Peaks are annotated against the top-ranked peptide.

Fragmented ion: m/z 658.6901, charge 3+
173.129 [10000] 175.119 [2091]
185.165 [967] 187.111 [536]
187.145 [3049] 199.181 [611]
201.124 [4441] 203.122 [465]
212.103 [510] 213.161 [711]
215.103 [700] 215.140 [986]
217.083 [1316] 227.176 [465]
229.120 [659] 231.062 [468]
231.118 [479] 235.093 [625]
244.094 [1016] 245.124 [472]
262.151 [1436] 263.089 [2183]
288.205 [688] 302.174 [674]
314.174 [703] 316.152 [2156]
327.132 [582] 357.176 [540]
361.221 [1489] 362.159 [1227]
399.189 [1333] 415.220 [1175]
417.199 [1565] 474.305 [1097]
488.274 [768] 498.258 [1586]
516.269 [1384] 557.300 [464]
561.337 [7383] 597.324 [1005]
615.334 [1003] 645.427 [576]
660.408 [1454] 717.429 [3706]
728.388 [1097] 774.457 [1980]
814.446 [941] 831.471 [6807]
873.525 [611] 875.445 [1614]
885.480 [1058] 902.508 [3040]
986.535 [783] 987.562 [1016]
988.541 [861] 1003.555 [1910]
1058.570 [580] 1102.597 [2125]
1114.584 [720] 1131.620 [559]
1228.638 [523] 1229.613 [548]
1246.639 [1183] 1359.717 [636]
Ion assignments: y1 +R (175.12), y2 +S (262.15), y3 +V (361.22), y4 +L (474.31), y5 +S (561.34), y6 +V (660.41), y7 +G (717.43), y8 +N (831.47), y9 +A (902.51), y10 +T (1003.56), y11 +Q (1131.62), y12 +D (1246.64), y13 +L (1359.72), b2 +SL (201.12), b3 +T (302.17), b4 +D (417.20), b5 +V (516.27), b6 +V (615.33), y2-NH3 (245.12), y8-NH3 (814.45), y9-NH3 (885.48), y10-NH3 (986.54), y11-NH3 (1114.58), y12-H2O (1228.64), y12-NH3 (1229.61), b4-H2O (399.19), b5-H2O (498.26), b6-H2O (597.32), a2 (173.13), a5 (488.27), VL-CO internal (185.17), LT-CO internal (187.15), VL internal (213.16), DV internal (215.10), LT internal (215.14), TD internal (217.08), LD internal (229.12), DQ internal (244.09), DVV internal (314.17), TDV internal (316.15), LDQ internal (357.18), TDVV internal (415.22)
Sequence: SLTDVVLDQTANGVSLVSR - confident
Mods: none
Chemical formula: C83H144N24O31
Theoretical neutral mass: 1973.0429 Da
Mass error: +2.8 ppm
Share of listed intensity explained: 79%
Cleavages seen: 17 of 18
From protein: Serpin-5 (692688, Q6Q2D5)
Residues: 88-106
Organism: Bombyx mori
Order not fixed by the main ion series: S1-L2

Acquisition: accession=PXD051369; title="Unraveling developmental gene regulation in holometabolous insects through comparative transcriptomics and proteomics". The sample was obtained from Bombyx mori. Conditions of this sample: material: whole animal; time: pupa, day 3 post-pupation; stage: pupa. Enzymatic digestion was performed using trypsin. The spectra come from Orbitrap Exploris 480, and fragmentation was by HCD.